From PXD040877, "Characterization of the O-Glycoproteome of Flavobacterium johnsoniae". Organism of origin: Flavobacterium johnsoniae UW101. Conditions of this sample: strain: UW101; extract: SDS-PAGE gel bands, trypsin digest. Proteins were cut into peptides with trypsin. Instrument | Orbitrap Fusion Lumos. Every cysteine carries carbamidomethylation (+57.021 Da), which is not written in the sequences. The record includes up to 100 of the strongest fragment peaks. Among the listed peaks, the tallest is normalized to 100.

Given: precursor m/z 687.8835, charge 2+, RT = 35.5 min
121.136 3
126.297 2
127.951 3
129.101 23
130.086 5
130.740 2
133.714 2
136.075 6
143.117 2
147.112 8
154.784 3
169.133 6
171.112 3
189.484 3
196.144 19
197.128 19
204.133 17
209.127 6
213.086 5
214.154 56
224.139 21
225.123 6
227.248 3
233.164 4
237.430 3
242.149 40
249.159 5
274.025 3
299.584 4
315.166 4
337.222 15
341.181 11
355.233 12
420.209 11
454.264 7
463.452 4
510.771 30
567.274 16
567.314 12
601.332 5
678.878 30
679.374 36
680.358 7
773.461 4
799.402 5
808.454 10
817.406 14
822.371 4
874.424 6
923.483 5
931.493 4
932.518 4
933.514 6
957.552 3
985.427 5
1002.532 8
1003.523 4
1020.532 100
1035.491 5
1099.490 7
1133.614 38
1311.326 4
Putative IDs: {"QILPDKIFSEGK": 0.99}
Calculated monoisotopic mass: 1373.7555 Da
Error: -2.2 ppm
Order not shown by the fragments: Q1-I2, S9-E10
Ion assignments: 129.10 = y1-H2O | 130.09 = y1-NH3 | 147.11 = y1 | 204.13 = y2 | 213.09 = internal-PD | 214.15 = a2 | 224.14 = b2-H2O | 225.12 = b2-NH3 | 242.15 = b2 | 315.17 = y3-H2O | 337.22 = b3-H2O | 341.18 = internal-PDK | 355.23 = b3 | 420.21 = y4 | 454.26 = internal-LPDK | 510.77 = y9++ | 567.27 = y5 | 567.31 = b5 | 601.33 = internal-PDKIF | 678.88 = precursor-H2O++ | 679.37 = precursor-NH3++ | 680.36 = y6 | 808.45 = y7 | 923.48 = y8 | 1002.53 = y9-H2O | 1020.53 = y9 | 1133.61 = y10